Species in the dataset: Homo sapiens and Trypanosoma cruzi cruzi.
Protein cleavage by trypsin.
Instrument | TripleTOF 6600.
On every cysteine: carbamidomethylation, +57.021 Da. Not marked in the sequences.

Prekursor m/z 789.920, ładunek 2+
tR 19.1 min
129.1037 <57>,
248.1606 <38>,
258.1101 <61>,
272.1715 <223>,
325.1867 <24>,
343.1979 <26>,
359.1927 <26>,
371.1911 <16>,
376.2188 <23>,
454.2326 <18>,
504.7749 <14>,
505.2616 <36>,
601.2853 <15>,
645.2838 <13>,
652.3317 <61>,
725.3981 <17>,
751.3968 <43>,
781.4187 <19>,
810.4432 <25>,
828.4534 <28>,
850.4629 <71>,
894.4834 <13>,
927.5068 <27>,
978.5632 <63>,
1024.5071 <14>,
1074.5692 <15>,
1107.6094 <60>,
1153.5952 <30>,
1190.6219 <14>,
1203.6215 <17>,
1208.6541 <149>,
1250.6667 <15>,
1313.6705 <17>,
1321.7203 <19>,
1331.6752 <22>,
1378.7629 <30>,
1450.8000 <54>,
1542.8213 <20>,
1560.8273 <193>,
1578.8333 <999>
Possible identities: {"EAGITEKVVFEQTK": "high, 99%"}
Bonds covered: 12 of 13 | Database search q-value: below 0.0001 | From protein: Triosephosphate isomerase (TPI1, P60174) | Neutral mass: 1577.825 Da | Residues whose order the peaks leave open: T13-K14
Peaks accounted for:
mz,ion
129.1037,y1-H2O
248.1606,y2
258.1101,b3
343.1979,a4
359.1927,y3-NH3
371.1911,b4
376.2188,y3
454.2326,b5-H2O
505.2616,y4
601.2853,b6
652.3317,y5
725.3981,y13^2
751.3968,y6
781.4187,precursor-NH3^2
810.4432,b8-H2O
828.4534,b8
850.4629,y7
927.5068,b9
978.5632,y8
1074.5692,b10
1107.6094,y9
1190.6219,y10-H2O
1203.6215,b11
1208.6541,y10
1313.6705,b12-H2O
1321.7203,y11
1331.6752,b12
1378.7629,y12
1578.8333,precursor